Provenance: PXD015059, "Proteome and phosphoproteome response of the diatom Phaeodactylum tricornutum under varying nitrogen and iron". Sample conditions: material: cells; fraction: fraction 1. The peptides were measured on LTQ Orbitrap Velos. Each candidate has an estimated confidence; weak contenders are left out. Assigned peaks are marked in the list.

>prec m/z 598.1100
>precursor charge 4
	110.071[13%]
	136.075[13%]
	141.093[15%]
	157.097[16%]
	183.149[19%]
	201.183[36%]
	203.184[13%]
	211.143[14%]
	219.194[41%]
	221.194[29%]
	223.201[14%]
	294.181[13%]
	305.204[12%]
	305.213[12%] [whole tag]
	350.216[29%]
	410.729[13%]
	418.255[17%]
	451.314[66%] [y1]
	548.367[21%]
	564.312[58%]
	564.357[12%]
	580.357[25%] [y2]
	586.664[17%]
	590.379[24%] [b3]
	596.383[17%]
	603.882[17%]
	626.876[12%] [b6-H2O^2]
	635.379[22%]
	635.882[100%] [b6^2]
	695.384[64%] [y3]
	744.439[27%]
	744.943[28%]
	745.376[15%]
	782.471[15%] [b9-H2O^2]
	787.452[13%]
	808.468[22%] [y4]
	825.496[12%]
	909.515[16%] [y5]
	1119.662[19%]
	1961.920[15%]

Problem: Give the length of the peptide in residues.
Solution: The peptide is 13 residues long.

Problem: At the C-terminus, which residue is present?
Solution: K (lysine).

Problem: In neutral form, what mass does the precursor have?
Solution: The neutral mass is 2388.411 Da, from (m/z − 1.00728) × 4.

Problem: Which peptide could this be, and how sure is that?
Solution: {"[iTRAQ8plex]-TLATM[Oxidation]K[iTRAQ8plex]PLTIDEK[iTRAQ8plex]": "very strong, 99%"}

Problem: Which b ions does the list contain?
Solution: b3 and b6.

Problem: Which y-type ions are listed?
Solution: y1, y2, y3, y4 and y5.

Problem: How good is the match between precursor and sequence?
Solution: The theoretical m/z is 598.1089, which gives an error of +1.8 ppm.

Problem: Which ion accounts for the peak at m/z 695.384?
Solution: The peak at m/z 695.384 belongs to y3, i.e. the last 3 residues (DEK), charge 1+.